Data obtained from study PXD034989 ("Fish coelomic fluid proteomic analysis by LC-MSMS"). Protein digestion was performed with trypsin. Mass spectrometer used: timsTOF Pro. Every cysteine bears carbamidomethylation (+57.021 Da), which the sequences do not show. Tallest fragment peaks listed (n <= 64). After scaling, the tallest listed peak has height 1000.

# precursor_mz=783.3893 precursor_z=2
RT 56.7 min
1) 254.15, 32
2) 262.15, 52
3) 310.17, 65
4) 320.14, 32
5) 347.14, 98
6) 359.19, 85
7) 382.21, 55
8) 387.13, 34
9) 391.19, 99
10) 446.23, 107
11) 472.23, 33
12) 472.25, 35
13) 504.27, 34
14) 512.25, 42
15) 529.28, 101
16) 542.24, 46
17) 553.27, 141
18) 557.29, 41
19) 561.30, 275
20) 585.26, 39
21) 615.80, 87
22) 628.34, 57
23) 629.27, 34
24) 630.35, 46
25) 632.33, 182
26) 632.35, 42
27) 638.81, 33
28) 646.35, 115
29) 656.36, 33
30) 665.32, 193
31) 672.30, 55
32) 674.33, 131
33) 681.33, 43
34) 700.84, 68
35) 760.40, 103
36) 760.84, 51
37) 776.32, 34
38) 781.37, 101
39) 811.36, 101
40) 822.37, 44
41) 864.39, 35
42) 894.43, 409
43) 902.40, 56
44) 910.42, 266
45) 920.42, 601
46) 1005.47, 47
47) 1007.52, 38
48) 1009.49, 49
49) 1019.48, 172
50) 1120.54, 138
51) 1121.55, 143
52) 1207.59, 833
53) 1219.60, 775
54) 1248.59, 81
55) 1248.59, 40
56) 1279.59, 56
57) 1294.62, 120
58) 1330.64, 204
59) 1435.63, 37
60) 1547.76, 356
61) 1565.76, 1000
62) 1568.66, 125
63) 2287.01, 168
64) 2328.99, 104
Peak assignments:
m/z 262.15: y2
m/z 391.19: y3
m/z 504.27: y4
m/z 561.30: y5
m/z 632.33: y6
m/z 760.40: y7
m/z 920.42: y8
m/z 1019.48: y9
m/z 1120.54: y10
m/z 1248.59: y11
m/z 681.33: y12^2
m/z 446.23: b4
m/z 646.35: b6
m/z 1005.47: b9
m/z 902.40: y8-H2O
m/z 615.80: y11-H2O^2
m/z 700.84: y13-H2O^2
m/z 529.28: b5-H2O
m/z 628.34: b6-H2O
m/z 1565.76: p
m/z 1121.55: y10 13C
Proposed sequence: FGLQTVCQAGIESR, high, 99%
Chemical formula: C66H108N20O22S | Calculated mass: 1564.7668 Da | Intensity explained: 40% | Backbone bonds with an ion: 11 of 13 | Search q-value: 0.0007 | Protein: Uncharacterized LOC116054692 (LOC116054692, A0A8C9Y2M6) | Precursor neutral mass: 1564.764 Da | Residues whose order the peaks leave open: F1-G2, S13-R14